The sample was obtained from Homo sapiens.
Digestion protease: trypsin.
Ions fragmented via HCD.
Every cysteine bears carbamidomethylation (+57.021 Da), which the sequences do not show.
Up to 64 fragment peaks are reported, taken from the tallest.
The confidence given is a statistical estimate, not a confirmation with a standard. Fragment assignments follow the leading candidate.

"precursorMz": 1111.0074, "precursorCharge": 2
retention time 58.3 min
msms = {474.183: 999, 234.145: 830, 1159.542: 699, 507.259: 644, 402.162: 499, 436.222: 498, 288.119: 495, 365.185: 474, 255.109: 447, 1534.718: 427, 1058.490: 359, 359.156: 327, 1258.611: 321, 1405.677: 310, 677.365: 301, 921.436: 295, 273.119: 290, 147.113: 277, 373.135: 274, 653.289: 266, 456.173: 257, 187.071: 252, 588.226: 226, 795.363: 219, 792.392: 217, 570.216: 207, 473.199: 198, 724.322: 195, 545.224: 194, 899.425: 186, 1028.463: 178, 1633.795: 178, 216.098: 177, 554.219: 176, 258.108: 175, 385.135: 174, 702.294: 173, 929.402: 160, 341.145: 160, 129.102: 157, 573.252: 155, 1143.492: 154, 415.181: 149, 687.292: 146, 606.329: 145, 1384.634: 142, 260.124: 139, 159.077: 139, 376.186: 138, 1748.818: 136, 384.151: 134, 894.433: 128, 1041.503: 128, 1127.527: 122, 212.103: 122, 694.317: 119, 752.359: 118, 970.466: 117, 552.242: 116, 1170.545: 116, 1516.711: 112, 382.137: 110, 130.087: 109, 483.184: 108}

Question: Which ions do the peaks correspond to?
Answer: 147.113: y1+, 234.145: y2+, 365.185: y3+, 436.222: y4+, 507.259: y5+, 606.329: y6+, 677.365: y7+, 792.392: y8+, 921.436: y9+, 1058.490: y10+, 1159.542: y11+, 1258.611: y12+, 1405.677: y13+, 1534.718: y14+, 1633.795: y15+, 1748.818: y16+, 216.098: b2+, 273.119: b3+, 402.162: b4+, 473.199: b5+, 588.226: b6+, 687.292: b7+, 129.102: y1-H2O+, 130.087: y1-NH3+, 1516.711: y14-H2O+, 255.109: b3-H2O+, 384.151: b4-H2O+, 570.216: b6-H2O+, 159.077: internal TG, 187.071: internal GE, 258.108: internal GEA, 288.119: internal TGE, 359.156: internal TGEA, 373.135: internal GEAD, 376.186: internal VEF, 382.137: internal HED, 415.181: internal EADV, 483.184: internal THED

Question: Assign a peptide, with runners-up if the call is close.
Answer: [Carbamyl]-ATGEADVEFVTHEDAVAAMSK
Confidence: confident, 99%
Other possibilities: none found